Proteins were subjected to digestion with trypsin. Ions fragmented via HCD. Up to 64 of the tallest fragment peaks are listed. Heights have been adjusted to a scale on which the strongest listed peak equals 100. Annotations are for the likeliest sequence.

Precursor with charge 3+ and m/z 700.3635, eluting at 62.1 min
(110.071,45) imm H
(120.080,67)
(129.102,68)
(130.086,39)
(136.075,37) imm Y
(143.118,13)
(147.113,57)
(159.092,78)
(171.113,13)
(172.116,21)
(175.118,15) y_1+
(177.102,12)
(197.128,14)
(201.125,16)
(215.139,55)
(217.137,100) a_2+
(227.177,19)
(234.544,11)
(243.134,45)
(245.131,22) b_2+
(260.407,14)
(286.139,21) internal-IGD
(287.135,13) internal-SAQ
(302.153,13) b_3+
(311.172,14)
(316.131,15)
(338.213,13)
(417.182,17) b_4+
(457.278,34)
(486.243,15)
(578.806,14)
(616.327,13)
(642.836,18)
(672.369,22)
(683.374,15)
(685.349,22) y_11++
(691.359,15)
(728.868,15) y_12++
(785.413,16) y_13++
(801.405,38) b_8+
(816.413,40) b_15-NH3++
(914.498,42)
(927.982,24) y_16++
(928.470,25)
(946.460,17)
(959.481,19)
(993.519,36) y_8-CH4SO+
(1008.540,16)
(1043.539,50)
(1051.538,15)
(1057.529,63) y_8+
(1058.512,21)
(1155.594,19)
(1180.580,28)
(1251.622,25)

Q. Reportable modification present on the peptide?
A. Yes, the peptide has oxidation on M13.

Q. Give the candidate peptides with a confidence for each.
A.
  MIGDILSAQLPHM(ox)QPYIR (confidence 99%)